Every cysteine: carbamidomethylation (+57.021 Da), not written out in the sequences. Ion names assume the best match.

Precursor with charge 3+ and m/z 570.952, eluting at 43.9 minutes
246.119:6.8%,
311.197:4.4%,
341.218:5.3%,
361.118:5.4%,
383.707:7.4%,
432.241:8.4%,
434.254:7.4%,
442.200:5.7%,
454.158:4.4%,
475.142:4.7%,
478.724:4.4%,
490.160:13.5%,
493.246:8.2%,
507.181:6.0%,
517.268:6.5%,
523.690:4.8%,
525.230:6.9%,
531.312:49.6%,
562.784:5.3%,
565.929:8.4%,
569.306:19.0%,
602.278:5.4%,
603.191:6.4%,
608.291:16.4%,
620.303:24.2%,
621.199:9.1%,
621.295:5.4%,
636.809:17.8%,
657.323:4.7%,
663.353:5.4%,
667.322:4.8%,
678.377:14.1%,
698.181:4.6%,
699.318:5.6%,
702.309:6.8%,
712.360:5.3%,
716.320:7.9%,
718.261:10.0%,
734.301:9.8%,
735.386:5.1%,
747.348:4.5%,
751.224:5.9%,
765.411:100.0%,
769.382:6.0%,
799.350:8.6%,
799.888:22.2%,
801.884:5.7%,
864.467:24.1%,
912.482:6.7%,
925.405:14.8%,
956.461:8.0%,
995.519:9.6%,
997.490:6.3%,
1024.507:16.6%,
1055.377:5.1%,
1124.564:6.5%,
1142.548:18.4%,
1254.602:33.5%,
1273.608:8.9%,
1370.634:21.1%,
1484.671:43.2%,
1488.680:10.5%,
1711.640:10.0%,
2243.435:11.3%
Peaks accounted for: 341.218 is b(3); 361.118 is int. NMD; 434.254 is y(3); 490.160 is int. NMDE; 531.312 is y(4); 562.784 is y(9)(2+); 620.303 is y(10)(2+); 678.377 is y(5); 716.320 is b(6); 765.411 is y(6); 864.467 is y(7); 995.519 is y(8); 1124.564 is y(9); 1370.634 is y(11); 1484.671 is y(12)
ID: ILNMDEMVSFPMRK (almost certain)
Modifications: none; Elemental formula: C74H123N19O21S3; Theoretical neutral mass: 1709.8303 Da; Explained intensity: 44%; Bond coverage: 10 of 13; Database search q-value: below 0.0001; Measured neutral mass: 1709.834 Da; Stretches of unproven order: M12-K14

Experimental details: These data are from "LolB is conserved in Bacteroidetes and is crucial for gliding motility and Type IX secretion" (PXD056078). The sample was sourced from Flavobacterium johnsoniae. The proteins were cleaved with trypsin. Source instrument: timsTOF Pro.